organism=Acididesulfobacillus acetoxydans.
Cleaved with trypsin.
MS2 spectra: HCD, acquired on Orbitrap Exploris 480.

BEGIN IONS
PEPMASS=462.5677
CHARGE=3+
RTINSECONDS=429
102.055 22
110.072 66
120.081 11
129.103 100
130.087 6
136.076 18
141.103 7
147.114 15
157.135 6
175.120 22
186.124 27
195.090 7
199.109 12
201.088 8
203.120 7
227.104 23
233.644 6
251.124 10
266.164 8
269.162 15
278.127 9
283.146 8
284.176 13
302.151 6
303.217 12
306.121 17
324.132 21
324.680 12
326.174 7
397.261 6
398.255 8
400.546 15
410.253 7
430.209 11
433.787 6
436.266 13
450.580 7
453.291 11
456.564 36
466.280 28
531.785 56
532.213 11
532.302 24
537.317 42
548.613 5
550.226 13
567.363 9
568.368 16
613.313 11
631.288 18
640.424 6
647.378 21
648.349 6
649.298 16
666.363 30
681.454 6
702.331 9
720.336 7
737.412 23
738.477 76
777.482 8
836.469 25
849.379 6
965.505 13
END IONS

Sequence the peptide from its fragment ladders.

Taking the precursor at m/z 462.5677 with its charge of 3+, we get a neutral mass of 1384.681 Da.

Start at 19.018 (water plus a proton) and follow the y series from the C-terminus:
y1 175.120: +156.102 = R
y2 303.217: +128.097 = K
y3 466.280: +163.063 = Y
y4 537.317: +71.037 = A
y5 666.363: +129.046 = E
y7 836.469: +170.106 = a gap, perhaps A + V, or G + L/I
y8 965.505: +129.036 = E
Mass difference, last y ion to MH+: 420.18 = a stretch that the mass alone does not identify

Series: b; read from: N-terminus; start: a proton (1.007):
b? 324.132: +323.125 = a gap, perhaps H + W
b? 550.226: +226.094 = a gap, perhaps E + P
b? 649.298: +99.072 = V
b? 720.336: +71.038 = A
b? 849.379: +129.043 = E

Given the precursor mass, the b ion at 324.132 and the y ion at 965.505 break bonds that are 97.06 apart: P

Sequence with mass gaps: <gap 323.125>PEVAEAYKR.

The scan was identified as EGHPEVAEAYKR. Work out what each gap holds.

323.125: EGH, 323.123 by calculation
Total: 1384.674 Da calculated, 1384.681 Da from the precursor.

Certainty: 99%
Peak annotations: y1 = 175.120, y2 = 303.217, y3 = 466.280, y3++ = 233.644, y4 = 537.317, y4++ = 269.162, y5 = 666.363, y7 = 836.469, y8 = 965.505, y9++ = 531.785, y10+++ = 400.546, b3 = 324.132, b5 = 550.226, b6 = 649.298, b7 = 720.336, b8 = 849.379, y5-H2O = 648.349, y5-H2O++ = 324.680, b3-H2O = 306.121, b5-H2O = 532.213, b6-H2O = 631.288, b7-H2O = 702.331, a1 = 102.055, prec-H2O+++ = 456.564, internal GH = 195.090, internal PE-CO = 199.109, internal AE = 201.088, internal PE = 227.104, internal PEV = 326.174, imm. H = 110.072, imm. Y = 136.076